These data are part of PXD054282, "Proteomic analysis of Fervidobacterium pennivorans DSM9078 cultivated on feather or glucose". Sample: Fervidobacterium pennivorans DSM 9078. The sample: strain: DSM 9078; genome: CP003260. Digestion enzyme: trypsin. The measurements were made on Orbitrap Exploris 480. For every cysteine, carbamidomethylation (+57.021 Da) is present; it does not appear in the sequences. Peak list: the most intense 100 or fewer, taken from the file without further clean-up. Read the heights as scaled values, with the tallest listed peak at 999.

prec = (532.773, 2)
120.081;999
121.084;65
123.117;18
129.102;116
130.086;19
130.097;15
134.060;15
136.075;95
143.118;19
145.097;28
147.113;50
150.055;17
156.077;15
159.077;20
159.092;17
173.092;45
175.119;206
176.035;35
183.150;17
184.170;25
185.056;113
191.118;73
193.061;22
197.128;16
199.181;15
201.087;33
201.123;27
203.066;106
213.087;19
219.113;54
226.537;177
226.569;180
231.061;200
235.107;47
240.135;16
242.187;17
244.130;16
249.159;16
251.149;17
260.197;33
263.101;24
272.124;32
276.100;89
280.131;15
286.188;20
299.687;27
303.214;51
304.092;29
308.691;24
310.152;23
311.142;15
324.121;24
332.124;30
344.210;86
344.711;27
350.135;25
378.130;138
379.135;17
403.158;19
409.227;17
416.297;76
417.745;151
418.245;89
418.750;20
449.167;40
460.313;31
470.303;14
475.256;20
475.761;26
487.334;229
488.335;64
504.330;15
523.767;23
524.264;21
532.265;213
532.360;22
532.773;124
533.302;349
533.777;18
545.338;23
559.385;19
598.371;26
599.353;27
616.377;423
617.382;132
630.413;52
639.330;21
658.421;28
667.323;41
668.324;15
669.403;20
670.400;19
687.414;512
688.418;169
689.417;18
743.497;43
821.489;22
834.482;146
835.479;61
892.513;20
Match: DDFAEALKR
Certainty: 99%
Bonds covered: 8 of 8
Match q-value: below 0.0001
Taxon: Fervidobacterium pennivorans
Peptide ends: one end was not made by the enzyme
Annotated peaks: y1 (175.119), y2 (303.214), y3 (416.297), y4 (487.334), y5 (616.377), y5^2+ (308.691), y6 (687.414), y6^2+ (344.210), y7 (834.482), y7^2+ (417.745), y8^2+ (475.256), b2 (231.061), b3 (378.130), b4 (449.167), y2-NH3 (286.188), y4-NH3 (470.303), y5-H2O (598.371), y5-NH3 (599.353), y5-H2O^2+ (299.687), y6-H2O (669.403), y7-NH3^2+ (409.227), a2 (203.066), a3 (350.135), p-H2O^2+ (523.767), p^2+ (532.773), AE-CO internal (173.092), FA-CO internal (191.118), AE internal (201.087), FA internal (219.113), DF-CO internal (235.107), LK internal (242.187), DF internal (263.101), AEA internal (272.124), immonium F (120.081), immonium F iso1 (121.084), y6^2+ iso1 (344.711), b3 iso1 (379.135), y7^2+ iso1 (418.245), y7^2+ iso2 (418.750), y4 iso1 (488.335), p-H2O^2+ iso1 (524.264), y5 iso1 (617.382), y6 iso1 (688.418), y6 iso2 (689.417), y7 iso1 (835.479)